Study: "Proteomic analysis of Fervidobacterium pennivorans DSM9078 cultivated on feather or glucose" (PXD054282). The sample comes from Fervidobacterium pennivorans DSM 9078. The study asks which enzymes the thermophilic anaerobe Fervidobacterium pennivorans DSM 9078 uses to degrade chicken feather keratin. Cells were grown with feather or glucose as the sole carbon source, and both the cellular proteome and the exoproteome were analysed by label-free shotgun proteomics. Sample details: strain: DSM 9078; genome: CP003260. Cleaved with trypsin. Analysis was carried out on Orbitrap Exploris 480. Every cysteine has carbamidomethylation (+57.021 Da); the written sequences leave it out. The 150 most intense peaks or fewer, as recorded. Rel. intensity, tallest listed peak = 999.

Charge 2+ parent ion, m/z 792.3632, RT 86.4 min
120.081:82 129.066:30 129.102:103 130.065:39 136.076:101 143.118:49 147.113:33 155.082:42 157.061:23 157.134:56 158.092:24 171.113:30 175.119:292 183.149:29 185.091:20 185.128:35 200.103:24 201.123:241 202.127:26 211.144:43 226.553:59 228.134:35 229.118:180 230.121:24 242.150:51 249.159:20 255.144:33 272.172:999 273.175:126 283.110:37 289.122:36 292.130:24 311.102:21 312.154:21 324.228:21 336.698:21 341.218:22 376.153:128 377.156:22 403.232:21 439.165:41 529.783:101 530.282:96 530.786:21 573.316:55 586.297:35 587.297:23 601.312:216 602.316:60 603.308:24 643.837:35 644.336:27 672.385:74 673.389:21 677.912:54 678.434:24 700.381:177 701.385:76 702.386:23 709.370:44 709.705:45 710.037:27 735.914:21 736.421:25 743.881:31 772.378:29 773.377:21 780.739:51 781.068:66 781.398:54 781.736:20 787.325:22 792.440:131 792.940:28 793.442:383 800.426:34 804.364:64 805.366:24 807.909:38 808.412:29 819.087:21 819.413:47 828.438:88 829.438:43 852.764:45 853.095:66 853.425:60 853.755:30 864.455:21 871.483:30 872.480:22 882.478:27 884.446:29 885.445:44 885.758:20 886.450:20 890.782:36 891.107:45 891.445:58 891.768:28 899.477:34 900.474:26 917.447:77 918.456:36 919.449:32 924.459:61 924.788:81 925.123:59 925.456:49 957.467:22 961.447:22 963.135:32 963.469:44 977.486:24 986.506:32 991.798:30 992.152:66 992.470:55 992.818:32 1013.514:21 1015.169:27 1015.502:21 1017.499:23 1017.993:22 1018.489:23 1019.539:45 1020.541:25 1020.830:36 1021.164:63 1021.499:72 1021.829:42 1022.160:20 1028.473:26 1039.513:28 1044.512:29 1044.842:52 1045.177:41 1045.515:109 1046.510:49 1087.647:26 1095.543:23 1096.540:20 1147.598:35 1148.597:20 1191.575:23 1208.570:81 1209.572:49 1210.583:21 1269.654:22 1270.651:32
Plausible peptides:
#1 DIM(+15.99)YQIW(+31.99)QADPR, probability 90%
Molecular formula: C69H102N18O23S
Theoretical neutral mass: 1582.7086 Da
Intensity explained: 34%
Bonds covered: 8 of 11
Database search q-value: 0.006
From protein: Maltose-binding periplasmic protein (Ferpe_0984, H9UC51)
Position in protein: 309-320
Species: Fervidobacterium pennivorans
Order taken from the database: D1-I2, Q8-D10
Fragment assignments: [(136.076, "Imm-Y"), (158.092, "y1-NH3"), (175.119, "y1"), (201.123, "a2"), (202.127, "a2 iso1"), (229.118, "b2"), (230.121, "b2 iso1"), (255.144, "y2-NH3"), (272.172, "y2"), (273.175, "y2 iso1"), (312.154, "b3-CH4SO"), (376.153, "b3"), (377.156, "b3 iso1"), (439.165, "internal M(+15.99)YQ"), (586.297, "y5"), (587.297, "y5 iso1"), (804.364, "y6"), (805.366, "y6 iso1"), (917.447, "y7"), (918.456, "y7 iso1"), (1028.473, "y8-NH3"), (1045.515, "y8"), (1046.510, "y8 iso1"), (1208.570, "y9"), (1209.572, "y9 iso1"), (1210.583, "y9 iso2")]